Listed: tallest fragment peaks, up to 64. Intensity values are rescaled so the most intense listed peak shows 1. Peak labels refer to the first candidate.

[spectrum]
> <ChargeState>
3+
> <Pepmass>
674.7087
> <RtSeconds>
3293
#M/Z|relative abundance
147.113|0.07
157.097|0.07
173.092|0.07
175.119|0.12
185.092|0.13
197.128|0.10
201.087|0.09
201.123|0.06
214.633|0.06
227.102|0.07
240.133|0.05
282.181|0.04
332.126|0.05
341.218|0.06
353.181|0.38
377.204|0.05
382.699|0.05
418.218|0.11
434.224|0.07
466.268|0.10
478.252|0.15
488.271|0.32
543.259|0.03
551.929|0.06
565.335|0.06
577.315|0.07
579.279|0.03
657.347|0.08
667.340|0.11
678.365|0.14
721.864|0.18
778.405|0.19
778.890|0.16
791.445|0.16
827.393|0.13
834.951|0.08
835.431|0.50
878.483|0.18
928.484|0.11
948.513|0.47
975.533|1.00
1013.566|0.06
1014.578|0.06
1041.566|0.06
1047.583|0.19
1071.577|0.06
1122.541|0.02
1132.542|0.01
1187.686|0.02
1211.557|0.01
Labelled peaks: 147.11 y1, 377.20 y3, 478.25 y4, 577.32 y5, 678.37 y6, 791.45 y7, 878.48 y8, 975.53 y9, 488.27 y9++, 1187.69 y11, 834.95 y16++, 667.34 b6, 382.70 b7++, 835.43 b8, 418.22 b8++, 948.51 b9, 1047.58 b10, 240.13 b2-NH3, 157.10 PS-CO internal, 185.09 PS internal, 197.13 VP internal, 201.12 SL internal, 227.10 PE internal, 282.18 PAL internal, 353.18 PSPA internal, 466.27 PSPAL internal, 565.34 PSPALV internal, 579.28 PEPSPA internal
Peptide: KQPEPSPALVPSLTVTTEK (very high, 99%)
Calculated mass: 2021.1045 Da | Precursor mass error: -0.1 ppm | Intensity explained: 73% | Backbone bonds with an ion: 13 of 18 | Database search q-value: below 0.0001 | Protein match: Protein AF-10 (Mllt10, O54826) | Species: Mus musculus | Order taken from the database: K1-P3, E4-S6, T17-E18

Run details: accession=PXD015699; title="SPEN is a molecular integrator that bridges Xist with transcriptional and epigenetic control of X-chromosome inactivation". This one is from Mus musculus. Proteins were digested with trypsin. The mass spectrometer used was Q Exactive HF-X, with HCD as the fragmentation method.